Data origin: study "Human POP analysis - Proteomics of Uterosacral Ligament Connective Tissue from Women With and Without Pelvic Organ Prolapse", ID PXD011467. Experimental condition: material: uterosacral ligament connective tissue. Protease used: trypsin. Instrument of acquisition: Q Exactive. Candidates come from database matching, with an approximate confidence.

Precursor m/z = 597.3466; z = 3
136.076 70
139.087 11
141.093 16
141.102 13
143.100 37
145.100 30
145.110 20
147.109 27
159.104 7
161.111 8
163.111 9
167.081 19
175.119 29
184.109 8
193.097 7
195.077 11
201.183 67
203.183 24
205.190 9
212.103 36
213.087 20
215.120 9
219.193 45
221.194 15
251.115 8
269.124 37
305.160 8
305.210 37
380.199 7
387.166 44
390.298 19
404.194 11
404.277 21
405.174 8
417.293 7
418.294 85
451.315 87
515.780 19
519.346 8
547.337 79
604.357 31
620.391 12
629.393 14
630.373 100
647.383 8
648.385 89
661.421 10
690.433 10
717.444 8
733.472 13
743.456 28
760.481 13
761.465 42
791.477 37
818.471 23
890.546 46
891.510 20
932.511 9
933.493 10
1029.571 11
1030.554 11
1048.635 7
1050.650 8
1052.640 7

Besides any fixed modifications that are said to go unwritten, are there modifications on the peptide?
Yes, this peptide carries an iTRAQ 8-plex tag on the N-terminus and an iTRAQ 8-plex tag on K10.

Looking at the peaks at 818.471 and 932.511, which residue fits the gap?
The interval measures 114.040 and matches asparagine (N), residue mass 114.043.

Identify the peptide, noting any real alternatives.
1) (+304.21)-IETIPNGYFK(+304.21): high

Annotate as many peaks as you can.
  136.08 Y immonium
  184.11 int PN-CO
  212.10 int PN
  269.12 int PNG
  305.21 cleaved tag
  390.30 a1
  418.29 b1
  451.32 y1
  519.35 a2
  547.34 b2
  620.39 a3
  630.37 b3-H2O
  648.39 b3
  733.47 a4
  743.46 b4-H2O
  761.47 b4
  818.47 y4
  932.51 y5
  1029.57 b7

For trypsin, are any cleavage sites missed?
Zero missed sites.